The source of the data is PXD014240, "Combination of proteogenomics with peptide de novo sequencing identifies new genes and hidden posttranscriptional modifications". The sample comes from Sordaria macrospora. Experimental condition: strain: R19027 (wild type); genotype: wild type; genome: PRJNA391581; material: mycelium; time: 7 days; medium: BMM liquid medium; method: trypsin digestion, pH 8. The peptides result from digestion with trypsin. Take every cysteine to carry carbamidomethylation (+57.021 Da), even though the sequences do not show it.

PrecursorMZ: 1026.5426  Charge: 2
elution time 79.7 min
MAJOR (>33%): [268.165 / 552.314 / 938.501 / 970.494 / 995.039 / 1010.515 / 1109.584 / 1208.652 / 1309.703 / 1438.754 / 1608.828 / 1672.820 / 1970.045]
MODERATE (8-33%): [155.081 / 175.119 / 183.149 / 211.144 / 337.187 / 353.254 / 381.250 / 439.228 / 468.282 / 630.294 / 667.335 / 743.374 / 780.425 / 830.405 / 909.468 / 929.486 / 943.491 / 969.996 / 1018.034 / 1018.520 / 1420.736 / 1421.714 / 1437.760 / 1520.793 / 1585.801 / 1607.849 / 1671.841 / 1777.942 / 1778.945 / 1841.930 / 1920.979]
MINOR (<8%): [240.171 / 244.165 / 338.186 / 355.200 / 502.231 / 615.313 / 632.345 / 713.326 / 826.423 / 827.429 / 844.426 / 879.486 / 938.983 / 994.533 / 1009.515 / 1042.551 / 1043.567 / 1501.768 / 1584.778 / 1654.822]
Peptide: LPGLSM[+15.9949]QTVVTELDLTYR (confidence 0.99)
Mods: oxidation on M6
Molecular formula: C90H150N22O30S
Monoisotopic mass: 2051.0609 Da
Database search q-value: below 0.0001
From protein: Glucose-6-phosphate 1-dehydrogenase (SMACR_04606, A0A8S8ZYY3)
Protein's organism: Sordaria macrospora
Observed mass: 2051.071 Da
Residues the ladder does not order: none
Assignments: 175.119: y1+, 338.186: y2+, 439.228: y3+, 552.314: y4+, 667.335: y5+, 780.425: y6+, 909.468: y7+, 1010.515: y8+, 1109.584: y9+, 1208.652: y10+, 1309.703: y11+, 1437.760: y12+, 1671.841: y14+, 1841.930: y16+, 969.996: y17++, 211.144: b2+, 268.165: b3+, 381.250: b4+, 468.282: b5+, 615.313: b6+, 743.374: b7+, 844.426: b8+, 943.491: b9+, 1042.551: b10+, 1420.736: y12-NH3+, 1520.793: y13-CH4SO+, 1777.942: y16-CH4SO+, 1920.979: y17-H2O+, 183.149: a2+, 240.171: a3+, 353.254: a4+, 994.533: precursor-CH4SO++, 155.081: int. PG, 355.200: int. PGLS, 502.231: int. PGLSM[+15.9949], 630.294: int. PGLSM[+15.9949]Q, 1778.945: y16-CH4SO+ M+1